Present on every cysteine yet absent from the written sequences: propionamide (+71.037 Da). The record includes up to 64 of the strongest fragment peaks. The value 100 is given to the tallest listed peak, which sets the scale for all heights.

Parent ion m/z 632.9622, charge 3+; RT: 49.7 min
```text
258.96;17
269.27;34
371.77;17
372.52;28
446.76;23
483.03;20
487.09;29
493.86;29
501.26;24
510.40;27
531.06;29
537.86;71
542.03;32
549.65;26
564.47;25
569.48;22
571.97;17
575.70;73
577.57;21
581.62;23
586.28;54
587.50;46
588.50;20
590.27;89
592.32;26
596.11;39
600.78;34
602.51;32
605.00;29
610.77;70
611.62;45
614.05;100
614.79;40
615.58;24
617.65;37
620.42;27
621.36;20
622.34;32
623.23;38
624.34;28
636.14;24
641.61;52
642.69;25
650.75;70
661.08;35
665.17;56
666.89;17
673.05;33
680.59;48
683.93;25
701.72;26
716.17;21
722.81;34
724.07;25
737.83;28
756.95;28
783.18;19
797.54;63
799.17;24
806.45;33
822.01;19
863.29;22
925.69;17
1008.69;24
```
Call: TAIHDFEGDQTYSEKR - 0.99
Modifications: none; Bond coverage: 5 of 15; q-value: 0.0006; Source protein: DJ-1/PfpI family protein (Defa_09360, A0ABQ0E6S0); Taxon: Desulfovibrio falkowii; Neutral mass: 1895.865 Da; Stretches of unproven order: T1-A2, F6-D9, Q10-R16
Peak assignments: y11^2 at 680.59; y12^2 at 737.83; y13^2 at 806.45; y14^2 at 863.29; y14^3 at 575.70; b9^2 at 493.86; y4-H2O at 501.26

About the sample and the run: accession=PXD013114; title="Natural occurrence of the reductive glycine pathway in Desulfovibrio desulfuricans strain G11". In terms of species, the sample is from Desulfovibrio falkowii. Conditions of this sample: strain: G11 (DSM 7057); material: cells; medium: heterotrophic (acetate/H2/CO2/sulphate); time: late exponential phase. The proteins had been digested by trypsin. Precursors were fragmented using CID; instrument: LTQ Orbitrap. MS2 resolution: low (0.5 m/z tolerance).